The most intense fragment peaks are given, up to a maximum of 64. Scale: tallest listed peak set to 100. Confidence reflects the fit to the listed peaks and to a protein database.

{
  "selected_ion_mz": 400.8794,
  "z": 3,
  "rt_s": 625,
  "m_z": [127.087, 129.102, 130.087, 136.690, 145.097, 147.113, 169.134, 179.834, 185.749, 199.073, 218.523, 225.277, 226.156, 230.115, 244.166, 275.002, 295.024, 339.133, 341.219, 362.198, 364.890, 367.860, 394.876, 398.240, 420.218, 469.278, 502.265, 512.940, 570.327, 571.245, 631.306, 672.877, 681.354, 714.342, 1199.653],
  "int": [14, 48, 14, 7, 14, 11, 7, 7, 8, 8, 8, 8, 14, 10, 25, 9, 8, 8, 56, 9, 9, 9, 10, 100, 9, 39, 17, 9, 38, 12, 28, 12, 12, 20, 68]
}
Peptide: KTQGSETAGPPK (almost certain, 99%)
Calculated mass: 1199.6146 Da; Error: +1.5 ppm; Explained intensity: 65%; Cleavages seen: 7 of 11; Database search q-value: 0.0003; Source protein: Surfeit locus protein 6 (SURF6, O75683); Residues: 34-45; Species: Homo sapiens; Neutral mass: 1199.616 Da; Residues whose order the peaks leave open: K1-S5
Assigned peaks:
398.240,y4
341.219,y3
129.102,y1-18
469.278,y5
570.327,y6
631.306,b6
244.166,y2
714.342,b7-18
502.265,b5
130.087,y1-17
226.156,y2-18
681.354,y7-18
147.113,y1
230.115,internal TQ
394.876,precursor-18(3+)

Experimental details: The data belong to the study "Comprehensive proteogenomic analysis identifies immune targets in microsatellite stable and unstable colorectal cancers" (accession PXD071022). Sample source (organism): Homo sapiens. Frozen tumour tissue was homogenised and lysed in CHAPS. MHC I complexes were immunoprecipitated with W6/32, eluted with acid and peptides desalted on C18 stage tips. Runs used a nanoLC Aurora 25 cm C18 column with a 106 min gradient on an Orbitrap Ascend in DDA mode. Protease digestion: not performed. MS instrument: Orbitrap Ascend.